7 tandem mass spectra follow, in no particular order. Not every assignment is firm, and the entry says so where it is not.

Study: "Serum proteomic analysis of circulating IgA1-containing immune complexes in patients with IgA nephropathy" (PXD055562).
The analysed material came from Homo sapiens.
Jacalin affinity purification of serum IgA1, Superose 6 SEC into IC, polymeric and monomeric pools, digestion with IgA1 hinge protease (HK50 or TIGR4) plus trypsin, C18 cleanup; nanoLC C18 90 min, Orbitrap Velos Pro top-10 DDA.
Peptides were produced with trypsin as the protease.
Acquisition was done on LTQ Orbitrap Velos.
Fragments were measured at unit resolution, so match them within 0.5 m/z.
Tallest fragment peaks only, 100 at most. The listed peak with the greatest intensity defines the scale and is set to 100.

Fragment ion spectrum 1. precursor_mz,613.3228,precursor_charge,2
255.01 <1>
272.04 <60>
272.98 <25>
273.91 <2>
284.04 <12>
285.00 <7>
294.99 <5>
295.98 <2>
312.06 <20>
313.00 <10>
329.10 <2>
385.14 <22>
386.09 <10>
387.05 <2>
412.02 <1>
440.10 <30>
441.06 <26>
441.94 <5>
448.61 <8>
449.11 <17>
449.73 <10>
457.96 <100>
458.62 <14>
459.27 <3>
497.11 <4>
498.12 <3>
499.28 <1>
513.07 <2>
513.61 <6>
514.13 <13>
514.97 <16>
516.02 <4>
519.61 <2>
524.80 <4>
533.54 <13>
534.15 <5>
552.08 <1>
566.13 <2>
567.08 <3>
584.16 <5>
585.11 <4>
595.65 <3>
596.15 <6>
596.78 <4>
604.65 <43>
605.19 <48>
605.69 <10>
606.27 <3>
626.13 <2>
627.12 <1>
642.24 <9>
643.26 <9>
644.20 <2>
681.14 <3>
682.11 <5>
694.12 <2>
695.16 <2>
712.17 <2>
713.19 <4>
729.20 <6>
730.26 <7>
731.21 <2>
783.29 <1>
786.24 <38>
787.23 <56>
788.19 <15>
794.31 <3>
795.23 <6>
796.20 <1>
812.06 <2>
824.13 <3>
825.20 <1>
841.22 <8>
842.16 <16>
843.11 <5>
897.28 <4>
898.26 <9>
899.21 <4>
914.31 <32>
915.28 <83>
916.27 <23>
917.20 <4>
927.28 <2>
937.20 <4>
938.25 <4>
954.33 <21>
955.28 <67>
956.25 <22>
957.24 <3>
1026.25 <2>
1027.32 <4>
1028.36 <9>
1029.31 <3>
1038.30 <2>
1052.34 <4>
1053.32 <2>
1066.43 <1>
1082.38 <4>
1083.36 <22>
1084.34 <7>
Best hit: AAGASPAEKGGGPR
ID confidence: 0.25
Assignments: y_2 272.04, y_3-NH3 312.06, b_11(2+) 449.11, precursor-H2O(2+) 604.65, precursor-NH3(2+) 605.19, b_11 897.28, b_12 954.33, y_10 955.28, y_10 13C 956.25, y_12 1083.36, y_12 13C 1084.34

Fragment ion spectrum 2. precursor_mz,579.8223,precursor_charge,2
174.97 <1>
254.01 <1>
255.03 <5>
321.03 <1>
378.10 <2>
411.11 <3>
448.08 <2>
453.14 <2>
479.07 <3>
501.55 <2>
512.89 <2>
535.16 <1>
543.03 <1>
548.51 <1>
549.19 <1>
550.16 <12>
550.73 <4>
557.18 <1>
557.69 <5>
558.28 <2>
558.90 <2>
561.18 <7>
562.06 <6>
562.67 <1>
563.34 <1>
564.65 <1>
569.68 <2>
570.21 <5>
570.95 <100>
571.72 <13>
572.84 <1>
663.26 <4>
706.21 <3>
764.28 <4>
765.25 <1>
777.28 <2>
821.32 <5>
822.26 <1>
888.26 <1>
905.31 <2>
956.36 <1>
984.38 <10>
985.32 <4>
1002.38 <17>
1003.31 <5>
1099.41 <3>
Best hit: RPPDLGGPPPR
ID confidence: 0.40
Assignments: y_2-NH3 255.03, b_5-H2O 561.18, precursor-H2O(2+) 570.95, b_10 984.38, b_10 13C 985.32, y_10 1002.38, y_10 13C 1003.31

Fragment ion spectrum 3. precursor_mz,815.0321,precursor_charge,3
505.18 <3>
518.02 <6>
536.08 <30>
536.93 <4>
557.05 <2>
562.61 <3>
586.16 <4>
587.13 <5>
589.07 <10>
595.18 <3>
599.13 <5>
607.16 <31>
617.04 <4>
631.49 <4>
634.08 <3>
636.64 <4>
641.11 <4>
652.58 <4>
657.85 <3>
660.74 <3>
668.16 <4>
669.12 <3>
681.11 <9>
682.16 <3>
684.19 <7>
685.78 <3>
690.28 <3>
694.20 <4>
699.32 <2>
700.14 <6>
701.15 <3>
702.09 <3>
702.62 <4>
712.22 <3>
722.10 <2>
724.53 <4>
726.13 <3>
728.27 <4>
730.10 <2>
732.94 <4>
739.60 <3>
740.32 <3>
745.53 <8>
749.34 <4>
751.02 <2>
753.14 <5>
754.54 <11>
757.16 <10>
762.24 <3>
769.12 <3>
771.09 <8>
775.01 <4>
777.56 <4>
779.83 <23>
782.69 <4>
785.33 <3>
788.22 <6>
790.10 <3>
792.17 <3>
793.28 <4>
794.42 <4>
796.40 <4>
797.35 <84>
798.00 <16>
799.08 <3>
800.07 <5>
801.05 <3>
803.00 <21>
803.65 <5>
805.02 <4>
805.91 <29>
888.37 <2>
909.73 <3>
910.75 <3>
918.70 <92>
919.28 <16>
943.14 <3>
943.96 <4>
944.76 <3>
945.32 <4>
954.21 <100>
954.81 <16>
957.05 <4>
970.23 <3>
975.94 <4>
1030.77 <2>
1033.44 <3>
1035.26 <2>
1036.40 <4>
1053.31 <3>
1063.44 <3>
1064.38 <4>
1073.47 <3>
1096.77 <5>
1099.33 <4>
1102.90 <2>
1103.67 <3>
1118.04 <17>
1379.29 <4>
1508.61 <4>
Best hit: SYSCQVTHEGSTVEKTVAPTECS
ID confidence: 0.99
Precursor mass error: +2.7 ppm | Order taken from the database: S1-E14, K15-V17, P19-E21, C22-S23
Assignments: y_5 536.08, y_5 13C 536.93, y_6-H2O 589.07, y_6 607.16, b_14(2+) 754.54, b_17(2+) 918.70, b_18(2+) 954.21, b_21(2+) 1118.04, b_14 1508.61

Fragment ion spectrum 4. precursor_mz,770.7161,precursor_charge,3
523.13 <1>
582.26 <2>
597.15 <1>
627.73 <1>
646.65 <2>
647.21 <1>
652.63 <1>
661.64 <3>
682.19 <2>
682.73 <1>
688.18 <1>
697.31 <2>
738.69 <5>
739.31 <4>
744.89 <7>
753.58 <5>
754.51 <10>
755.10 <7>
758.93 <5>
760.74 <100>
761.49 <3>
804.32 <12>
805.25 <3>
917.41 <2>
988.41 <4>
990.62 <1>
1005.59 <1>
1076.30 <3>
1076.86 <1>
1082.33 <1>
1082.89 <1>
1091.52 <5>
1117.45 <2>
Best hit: KGETFSCM[Oxidation]VGHEALPLAFTQK
ID confidence: 0.90
Precursor mass error: +3.5 ppm | Order taken from the database: G2-H11, P15-K21
Assignments: b_12(2+) 661.64, b_14-H2O(2+) 744.89, y_7 804.32, y_7 13C 805.25, y_8 917.41, y_9 988.41, y_20(2+) 1091.52, y_10 1117.45

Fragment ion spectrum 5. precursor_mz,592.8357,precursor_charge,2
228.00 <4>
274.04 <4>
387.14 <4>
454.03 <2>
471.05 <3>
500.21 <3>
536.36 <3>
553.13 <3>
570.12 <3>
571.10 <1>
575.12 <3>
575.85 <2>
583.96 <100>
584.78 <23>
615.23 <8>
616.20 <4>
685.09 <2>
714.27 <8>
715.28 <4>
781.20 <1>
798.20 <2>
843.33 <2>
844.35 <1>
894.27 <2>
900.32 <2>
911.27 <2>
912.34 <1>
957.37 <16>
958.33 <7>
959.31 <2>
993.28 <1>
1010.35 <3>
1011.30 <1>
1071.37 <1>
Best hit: no reliable match

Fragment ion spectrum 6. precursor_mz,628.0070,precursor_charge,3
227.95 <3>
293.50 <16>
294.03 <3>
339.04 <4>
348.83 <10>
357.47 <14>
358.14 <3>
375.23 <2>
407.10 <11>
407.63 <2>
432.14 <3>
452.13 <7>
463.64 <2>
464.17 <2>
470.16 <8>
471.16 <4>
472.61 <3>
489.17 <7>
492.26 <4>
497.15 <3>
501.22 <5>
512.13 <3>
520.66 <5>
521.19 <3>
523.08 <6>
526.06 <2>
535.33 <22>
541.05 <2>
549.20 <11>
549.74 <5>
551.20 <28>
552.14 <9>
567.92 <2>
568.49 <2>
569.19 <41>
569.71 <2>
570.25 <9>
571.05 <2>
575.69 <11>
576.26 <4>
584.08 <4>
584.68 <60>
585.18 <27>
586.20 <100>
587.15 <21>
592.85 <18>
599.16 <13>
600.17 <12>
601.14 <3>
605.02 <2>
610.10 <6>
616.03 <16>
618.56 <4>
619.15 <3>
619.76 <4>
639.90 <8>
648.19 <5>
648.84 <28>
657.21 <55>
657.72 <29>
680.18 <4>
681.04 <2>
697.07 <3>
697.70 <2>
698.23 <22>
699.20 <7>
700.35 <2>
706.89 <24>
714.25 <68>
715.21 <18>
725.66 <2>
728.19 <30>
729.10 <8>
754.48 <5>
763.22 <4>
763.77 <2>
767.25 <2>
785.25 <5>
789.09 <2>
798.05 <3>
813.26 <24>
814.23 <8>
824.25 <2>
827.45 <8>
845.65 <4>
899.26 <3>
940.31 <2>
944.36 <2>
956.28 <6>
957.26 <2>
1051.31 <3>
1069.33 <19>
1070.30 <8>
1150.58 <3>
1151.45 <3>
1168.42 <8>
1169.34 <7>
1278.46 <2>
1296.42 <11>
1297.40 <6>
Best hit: unknown

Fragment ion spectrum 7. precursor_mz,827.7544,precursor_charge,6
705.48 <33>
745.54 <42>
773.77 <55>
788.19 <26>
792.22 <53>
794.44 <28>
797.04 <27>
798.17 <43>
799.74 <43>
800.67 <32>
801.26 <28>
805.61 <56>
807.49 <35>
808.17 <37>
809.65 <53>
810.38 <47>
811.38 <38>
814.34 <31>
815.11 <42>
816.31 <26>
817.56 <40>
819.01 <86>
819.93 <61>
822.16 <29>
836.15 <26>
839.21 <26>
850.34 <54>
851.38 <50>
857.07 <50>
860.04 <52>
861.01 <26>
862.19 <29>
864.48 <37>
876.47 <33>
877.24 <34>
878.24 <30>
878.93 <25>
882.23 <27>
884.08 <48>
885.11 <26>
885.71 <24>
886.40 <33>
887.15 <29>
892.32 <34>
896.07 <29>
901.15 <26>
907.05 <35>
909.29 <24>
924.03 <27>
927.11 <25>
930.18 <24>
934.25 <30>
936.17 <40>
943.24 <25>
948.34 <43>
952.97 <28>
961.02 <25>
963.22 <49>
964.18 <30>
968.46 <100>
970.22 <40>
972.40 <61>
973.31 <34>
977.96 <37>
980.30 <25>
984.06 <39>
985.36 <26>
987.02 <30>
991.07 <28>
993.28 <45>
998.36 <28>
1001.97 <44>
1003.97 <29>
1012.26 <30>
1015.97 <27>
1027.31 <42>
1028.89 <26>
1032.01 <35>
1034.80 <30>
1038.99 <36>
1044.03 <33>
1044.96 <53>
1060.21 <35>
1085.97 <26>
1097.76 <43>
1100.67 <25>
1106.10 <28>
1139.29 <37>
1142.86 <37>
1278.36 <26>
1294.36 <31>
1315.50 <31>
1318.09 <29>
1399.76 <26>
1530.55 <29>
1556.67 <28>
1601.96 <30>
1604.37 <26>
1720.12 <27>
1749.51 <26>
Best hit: unknown